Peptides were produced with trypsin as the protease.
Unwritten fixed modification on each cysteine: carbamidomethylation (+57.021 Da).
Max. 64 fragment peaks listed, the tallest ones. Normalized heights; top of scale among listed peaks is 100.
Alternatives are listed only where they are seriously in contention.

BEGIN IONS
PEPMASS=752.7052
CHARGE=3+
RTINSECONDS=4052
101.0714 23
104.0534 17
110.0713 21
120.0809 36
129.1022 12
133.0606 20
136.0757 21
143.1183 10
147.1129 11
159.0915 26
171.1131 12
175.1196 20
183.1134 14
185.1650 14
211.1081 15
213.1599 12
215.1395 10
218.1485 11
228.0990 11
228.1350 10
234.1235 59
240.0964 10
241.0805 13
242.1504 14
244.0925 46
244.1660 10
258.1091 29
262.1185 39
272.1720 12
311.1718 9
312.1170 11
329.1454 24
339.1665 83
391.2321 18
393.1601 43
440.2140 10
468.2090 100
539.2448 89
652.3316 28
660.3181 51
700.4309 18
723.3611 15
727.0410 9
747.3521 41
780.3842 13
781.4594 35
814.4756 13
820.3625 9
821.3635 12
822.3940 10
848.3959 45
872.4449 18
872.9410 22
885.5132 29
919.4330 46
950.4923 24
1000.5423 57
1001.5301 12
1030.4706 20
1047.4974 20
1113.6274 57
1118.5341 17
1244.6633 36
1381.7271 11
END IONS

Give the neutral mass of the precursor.
2255.094 Da, which is the difference m/z − 1.00728 multiplied by 3.

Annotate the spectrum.
101.0714,Imm-Q
129.1022,y1-H2O
147.1129,y1
183.1134,a2
211.1081,b2
218.1485,y2
242.1504,int. IAG
311.1718,a3
329.1454,int. QEA
339.1665,b3
440.2140,a4
468.2090,b4
539.2448,b5
652.3316,b6
660.3181,y6
723.3611,b7
747.3521,y7
780.3842,b8
848.3959,y8
919.4330,y9
1030.4706,y10-NH3
1047.4974,y10
1118.5341,y11

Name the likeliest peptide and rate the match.
(-17.03)-QVQEAIAGISSAAQATSPTDEAK (very strong, 99%)
Probable second peptide in the scan: NFMLDANGELLIR [z=2] - y1 175.1196, b2 262.1185, b3 393.1601, y6 700.4309, y7 814.4756, y8 885.5132, y9 1000.5423, y10 1113.6274, y11 1244.6633